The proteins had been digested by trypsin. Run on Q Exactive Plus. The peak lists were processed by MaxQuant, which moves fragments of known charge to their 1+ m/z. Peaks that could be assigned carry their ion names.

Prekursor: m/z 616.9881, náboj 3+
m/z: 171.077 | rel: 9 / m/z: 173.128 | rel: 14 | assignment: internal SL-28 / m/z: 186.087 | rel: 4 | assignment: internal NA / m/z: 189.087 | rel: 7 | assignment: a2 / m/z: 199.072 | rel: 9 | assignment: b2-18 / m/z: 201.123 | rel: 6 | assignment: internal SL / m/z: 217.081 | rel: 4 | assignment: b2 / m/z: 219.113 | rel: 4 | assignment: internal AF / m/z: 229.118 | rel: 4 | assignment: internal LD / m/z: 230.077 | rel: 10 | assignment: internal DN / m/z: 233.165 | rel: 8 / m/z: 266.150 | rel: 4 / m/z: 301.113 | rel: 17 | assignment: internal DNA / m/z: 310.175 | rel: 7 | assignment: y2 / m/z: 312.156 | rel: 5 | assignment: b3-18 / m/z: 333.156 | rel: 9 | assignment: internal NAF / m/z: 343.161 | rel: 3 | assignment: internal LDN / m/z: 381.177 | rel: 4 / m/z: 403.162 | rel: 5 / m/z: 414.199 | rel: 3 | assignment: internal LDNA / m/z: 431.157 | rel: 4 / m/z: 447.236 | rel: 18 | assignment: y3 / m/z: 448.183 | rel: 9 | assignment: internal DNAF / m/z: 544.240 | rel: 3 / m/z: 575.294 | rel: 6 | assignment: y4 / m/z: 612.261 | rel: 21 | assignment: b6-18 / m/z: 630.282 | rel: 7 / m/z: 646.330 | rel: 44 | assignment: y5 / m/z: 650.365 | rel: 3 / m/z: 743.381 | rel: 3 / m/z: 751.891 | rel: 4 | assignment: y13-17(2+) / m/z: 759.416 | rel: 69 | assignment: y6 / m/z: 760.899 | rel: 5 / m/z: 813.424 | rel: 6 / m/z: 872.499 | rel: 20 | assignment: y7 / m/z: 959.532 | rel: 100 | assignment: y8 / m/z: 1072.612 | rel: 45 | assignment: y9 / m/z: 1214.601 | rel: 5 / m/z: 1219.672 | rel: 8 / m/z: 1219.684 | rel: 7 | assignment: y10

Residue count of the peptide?
A total of 16 residues.

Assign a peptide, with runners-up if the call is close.
ESLDNAFISIIAQHYK
Est. probability: 99%

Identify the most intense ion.
m/z 959.532 is y8: the last 8 residues (SIIAQHYK), charge 1+.

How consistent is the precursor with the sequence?
Error +0.4 ppm vs. calculated m/z 616.9879.

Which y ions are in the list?
y2, y3, y4, y5, y6, y7, y8, y9 and y10.

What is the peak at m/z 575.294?
m/z 575.294, ion y4, the last 4 residues (QHYK), charge 1+.